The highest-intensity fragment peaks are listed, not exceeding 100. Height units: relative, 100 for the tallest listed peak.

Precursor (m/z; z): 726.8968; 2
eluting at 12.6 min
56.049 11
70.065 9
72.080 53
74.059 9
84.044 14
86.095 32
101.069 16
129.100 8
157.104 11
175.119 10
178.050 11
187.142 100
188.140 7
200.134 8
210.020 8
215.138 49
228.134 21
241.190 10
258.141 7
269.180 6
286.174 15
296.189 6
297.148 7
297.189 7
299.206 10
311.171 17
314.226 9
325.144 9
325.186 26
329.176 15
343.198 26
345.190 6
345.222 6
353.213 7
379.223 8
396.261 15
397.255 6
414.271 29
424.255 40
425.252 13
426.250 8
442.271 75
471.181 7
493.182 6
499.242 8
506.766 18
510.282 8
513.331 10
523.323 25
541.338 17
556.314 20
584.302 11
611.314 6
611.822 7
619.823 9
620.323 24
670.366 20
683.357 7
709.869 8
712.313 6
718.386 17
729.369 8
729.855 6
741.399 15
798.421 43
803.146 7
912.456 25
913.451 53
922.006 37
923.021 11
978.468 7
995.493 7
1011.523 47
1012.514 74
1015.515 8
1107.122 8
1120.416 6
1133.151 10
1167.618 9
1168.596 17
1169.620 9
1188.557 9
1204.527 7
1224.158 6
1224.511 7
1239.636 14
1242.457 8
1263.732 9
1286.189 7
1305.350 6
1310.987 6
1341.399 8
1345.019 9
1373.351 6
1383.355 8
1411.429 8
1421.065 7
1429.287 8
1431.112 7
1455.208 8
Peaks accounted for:
mz,ion
175.119,y(1)
345.222,y(3)
556.314,y(5)
670.366,y(6)
741.399,y(7)
798.421,y(8)
912.456,y(9)
1167.618,y(12)
619.823,y(13)++
215.138,b(2)
286.174,b(3)
343.198,b(4)
442.271,b(5)
541.338,b(6)
1011.523,b(11)
425.252,y(4)-NH3
611.314,y(13)-NH3++
325.186,b(4)-H2O
424.255,b(5)-H2O
523.323,b(6)-H2O
74.059,a(1)
187.142,a(2)
414.271,a(5)
718.386,parent-NH3++
228.134,AGV internal
70.065,Imm-P
72.080,Imm-V
86.095,Imm-L/I
Best match: TLAGVVNGANNPGIR
Confidence: 0.99
Error: -3.7 ppm; Share of listed intensity explained: 49%; Bonds covered: 12 of 14; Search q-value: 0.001; Neutral mass: 1451.779 Da

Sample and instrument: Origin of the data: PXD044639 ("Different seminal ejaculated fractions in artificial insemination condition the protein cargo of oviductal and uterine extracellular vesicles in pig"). Biological source: Sus scrofa domesticus. Conditions of this sample: strain: Large White x Landrace crossbred sows; time: day 6 after onset of estrus or insemination; method: Agilent 6550 Q-TOF, reversed-phase C18, positive ESI, auto MS/MS. Digestion protease: trypsin. Fragmentation mode: CID.